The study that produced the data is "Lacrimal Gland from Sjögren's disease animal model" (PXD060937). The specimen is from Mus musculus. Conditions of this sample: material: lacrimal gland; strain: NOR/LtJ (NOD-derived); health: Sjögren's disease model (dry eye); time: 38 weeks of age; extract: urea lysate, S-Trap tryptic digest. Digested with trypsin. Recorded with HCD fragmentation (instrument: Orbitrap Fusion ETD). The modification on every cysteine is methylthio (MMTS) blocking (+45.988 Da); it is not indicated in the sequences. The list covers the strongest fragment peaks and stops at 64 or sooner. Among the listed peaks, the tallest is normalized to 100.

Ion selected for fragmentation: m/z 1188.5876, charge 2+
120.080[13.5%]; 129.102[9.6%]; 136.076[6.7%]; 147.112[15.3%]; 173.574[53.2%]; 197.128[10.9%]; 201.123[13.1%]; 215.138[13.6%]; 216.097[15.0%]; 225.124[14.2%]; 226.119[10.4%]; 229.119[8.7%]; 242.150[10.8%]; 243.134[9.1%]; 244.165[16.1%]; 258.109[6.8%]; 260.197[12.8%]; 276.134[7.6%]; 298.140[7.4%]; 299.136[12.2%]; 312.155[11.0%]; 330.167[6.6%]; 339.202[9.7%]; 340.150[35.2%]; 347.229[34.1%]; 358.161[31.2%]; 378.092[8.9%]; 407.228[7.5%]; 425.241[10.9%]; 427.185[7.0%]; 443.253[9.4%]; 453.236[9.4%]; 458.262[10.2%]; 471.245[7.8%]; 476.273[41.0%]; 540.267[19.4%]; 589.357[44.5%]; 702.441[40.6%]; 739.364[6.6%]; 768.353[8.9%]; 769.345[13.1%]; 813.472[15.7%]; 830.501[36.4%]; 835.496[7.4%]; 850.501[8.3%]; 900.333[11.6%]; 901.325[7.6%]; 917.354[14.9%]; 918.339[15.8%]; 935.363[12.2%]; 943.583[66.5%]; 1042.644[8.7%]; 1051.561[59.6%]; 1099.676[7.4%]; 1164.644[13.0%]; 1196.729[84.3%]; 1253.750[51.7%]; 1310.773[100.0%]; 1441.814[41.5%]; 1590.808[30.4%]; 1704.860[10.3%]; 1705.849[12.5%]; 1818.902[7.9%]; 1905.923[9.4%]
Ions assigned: 129.102 (y1-H2O); 147.112 (y1); 201.123 (internal-LS); 215.138 (a2); 225.124 (b2-H2O); 229.119 (internal-LD); 242.150 (internal-LQ); 243.134 (b2); 260.197 (y2); 330.167 (a3); 340.150 (b3-H2O); 347.229 (y3); 358.161 (b3); 378.092 (internal-NNC); 443.253 (a4); 453.236 (b4-H2O); 458.262 (y4-H2O); 471.245 (b4); 476.273 (y4); 540.267 (b5-H2O); 589.357 (y5); 702.441 (y6); 768.353 (b7-H2O); 769.345 (b7-NH3); 813.472 (y7-NH3); 830.501 (y7); 917.354 (b8-H2O); 918.339 (b8-NH3); 935.363 (b8); 943.583 (y8); 1042.644 (y9); 1099.676 (y10); 1196.729 (y11); 1253.750 (y12); 1310.773 (y13); 1441.814 (y14); 1590.808 (y15); 1704.860 (y16); 1705.849 (y16 isotope); 1818.902 (y17); 1905.923 (y18)
Interpretation: ELDLSNNCMGGPGVLQLLESLK (99%)
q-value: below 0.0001 | Organism: Mus musculus | Observed mass: 2375.161 Da